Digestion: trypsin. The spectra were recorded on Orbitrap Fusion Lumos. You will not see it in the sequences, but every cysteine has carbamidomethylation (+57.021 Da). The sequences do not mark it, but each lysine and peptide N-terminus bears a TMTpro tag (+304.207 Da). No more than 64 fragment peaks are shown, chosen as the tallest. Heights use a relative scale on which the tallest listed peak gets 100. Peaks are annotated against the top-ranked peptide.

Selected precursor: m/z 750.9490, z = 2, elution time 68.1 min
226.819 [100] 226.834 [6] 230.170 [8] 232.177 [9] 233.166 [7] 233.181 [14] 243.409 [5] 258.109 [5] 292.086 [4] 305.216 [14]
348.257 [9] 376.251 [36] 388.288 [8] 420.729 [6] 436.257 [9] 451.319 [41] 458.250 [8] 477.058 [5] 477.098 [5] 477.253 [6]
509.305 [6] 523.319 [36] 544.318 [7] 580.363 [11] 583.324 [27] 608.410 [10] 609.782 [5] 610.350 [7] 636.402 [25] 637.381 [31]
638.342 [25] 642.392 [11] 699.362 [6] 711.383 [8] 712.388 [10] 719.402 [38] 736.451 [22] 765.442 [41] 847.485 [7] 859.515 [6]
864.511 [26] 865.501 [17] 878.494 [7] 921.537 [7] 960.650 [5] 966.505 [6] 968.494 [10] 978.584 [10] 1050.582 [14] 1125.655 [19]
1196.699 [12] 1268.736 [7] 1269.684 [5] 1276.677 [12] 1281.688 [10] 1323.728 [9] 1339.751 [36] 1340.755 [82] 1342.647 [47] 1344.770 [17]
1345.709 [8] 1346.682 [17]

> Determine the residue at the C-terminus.
Lysine, symbol K.

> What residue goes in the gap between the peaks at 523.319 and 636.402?
That is a gap of 113.083, so it matches leucine or isoleucine (L/I) (residue mass 113.084).

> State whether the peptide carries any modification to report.
None.

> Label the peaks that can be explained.
451.319 y1; 523.319 b2; 376.251 b1; 637.381 y3; 864.511 b5; 636.402 b3; 1125.655 y7; 865.501 y5; 305.216 whole tag; 1050.582 b7; 608.410 a3; 978.584 y6; 348.257 a1; 847.485 y5-H2O

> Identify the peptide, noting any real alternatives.
AFLIDDAK
Conf.: good, 95%
Alternative assignments: none

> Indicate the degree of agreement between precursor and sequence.
Expected m/z 750.9495; deviation -0.7 ppm.

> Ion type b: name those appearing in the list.
b1, b2, b3, b5 and b7.

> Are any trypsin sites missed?
No.